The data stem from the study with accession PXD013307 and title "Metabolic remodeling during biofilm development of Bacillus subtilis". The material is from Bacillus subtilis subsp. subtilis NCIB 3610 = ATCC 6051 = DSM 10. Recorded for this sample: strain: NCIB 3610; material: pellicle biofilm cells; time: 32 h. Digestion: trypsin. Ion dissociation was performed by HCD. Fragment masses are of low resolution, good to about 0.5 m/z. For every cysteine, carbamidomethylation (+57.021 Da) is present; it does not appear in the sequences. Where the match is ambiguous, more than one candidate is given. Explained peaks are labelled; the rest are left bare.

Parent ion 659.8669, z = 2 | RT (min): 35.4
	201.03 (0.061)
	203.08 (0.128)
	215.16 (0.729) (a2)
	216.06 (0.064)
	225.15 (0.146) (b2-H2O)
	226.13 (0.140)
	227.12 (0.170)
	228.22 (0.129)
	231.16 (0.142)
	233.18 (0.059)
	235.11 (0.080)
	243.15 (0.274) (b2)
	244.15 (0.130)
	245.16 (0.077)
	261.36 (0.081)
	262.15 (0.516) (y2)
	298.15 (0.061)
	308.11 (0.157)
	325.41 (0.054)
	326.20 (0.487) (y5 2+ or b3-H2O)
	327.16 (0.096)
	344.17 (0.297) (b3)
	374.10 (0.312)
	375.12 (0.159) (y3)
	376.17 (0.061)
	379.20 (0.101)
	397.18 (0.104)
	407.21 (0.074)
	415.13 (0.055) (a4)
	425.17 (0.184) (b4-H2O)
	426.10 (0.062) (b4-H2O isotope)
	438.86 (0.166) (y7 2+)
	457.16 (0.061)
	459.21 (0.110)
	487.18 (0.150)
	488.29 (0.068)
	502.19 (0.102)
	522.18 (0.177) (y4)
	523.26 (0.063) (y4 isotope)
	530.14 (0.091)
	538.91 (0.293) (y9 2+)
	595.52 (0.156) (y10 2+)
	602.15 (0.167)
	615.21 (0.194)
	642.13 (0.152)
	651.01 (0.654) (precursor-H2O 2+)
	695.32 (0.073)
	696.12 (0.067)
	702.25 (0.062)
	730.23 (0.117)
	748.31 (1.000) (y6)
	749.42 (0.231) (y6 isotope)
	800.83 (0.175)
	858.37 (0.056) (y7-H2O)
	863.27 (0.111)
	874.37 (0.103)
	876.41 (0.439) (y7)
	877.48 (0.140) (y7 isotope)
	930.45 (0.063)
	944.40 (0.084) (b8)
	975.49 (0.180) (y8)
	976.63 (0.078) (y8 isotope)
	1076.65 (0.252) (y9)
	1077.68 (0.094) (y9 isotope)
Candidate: ELTVKPEFIDK
Conf.: 99%
Formula: C61H99N13O19
Calculated monoisotopic mass: 1317.7180 Da
Explained intensity: 63%
Bond coverage: 8 of 10
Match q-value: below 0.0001
Source protein: Putative toxin YopC (yopC, O31935)
Protein positions: 34-44
Stretches of unproven order: P6-E7, D10-K11